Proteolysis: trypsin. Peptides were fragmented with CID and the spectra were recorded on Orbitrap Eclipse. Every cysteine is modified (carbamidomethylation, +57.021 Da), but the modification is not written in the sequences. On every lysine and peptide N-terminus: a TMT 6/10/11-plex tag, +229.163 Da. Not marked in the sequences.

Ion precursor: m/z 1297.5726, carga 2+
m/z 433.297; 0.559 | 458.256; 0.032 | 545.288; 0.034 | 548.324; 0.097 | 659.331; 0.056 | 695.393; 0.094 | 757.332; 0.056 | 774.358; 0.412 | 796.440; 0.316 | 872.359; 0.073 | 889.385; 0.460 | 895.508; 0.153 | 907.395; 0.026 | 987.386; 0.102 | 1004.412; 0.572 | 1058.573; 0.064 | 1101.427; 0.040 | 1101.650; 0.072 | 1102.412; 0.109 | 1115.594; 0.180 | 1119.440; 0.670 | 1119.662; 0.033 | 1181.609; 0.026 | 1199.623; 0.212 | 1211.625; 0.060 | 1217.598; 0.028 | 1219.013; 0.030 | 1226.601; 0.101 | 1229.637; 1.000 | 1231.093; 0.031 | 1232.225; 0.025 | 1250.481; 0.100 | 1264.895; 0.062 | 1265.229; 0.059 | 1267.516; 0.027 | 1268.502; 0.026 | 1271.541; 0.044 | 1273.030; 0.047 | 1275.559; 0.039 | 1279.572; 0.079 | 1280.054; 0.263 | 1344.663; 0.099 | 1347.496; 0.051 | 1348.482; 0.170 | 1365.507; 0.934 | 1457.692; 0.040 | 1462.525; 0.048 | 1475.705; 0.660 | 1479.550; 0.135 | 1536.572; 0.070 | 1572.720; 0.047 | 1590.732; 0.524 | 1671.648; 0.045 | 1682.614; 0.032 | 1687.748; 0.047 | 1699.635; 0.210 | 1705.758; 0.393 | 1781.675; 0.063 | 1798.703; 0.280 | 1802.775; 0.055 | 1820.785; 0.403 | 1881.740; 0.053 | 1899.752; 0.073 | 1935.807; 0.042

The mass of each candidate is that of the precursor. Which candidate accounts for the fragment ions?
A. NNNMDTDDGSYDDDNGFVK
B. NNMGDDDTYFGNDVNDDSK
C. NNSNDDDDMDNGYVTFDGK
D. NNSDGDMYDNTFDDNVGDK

Option: C; peptide: NNSNDDDDMDNGYVTFDGK.

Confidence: 0.99
Peaks accounted for:
y2 433.297
b2 458.256
b3 545.288
y3 548.324
b4 659.331
y4 695.393
b5-NH3 757.332
b5 774.358
y5 796.440
b6-NH3 872.359
b6 889.385
y6 895.508
b7-NH3 987.386
b7 1004.412
y7 1058.573
b8-H2O 1101.427
b8-NH3 1102.412
y8 1115.594
b8 1119.440
y9-H2O 1211.625
y9 1229.637
b9 1250.481
y10 1344.663
b10-H2O 1347.496
b10-NH3 1348.482
b10 1365.507
y11-H2O 1457.692
b11-NH3 1462.525
y11 1475.705
b11 1479.550
b12 1536.572
y12-H2O 1572.720
y12 1590.732
a13 1671.648
b13-NH3 1682.614
y13-H2O 1687.748
b13 1699.635
y13 1705.758
b14-NH3 1781.675
b14 1798.703
y14-H2O 1802.775
y14 1820.785
b15-H2O 1881.740
b15 1899.752
y15 1935.807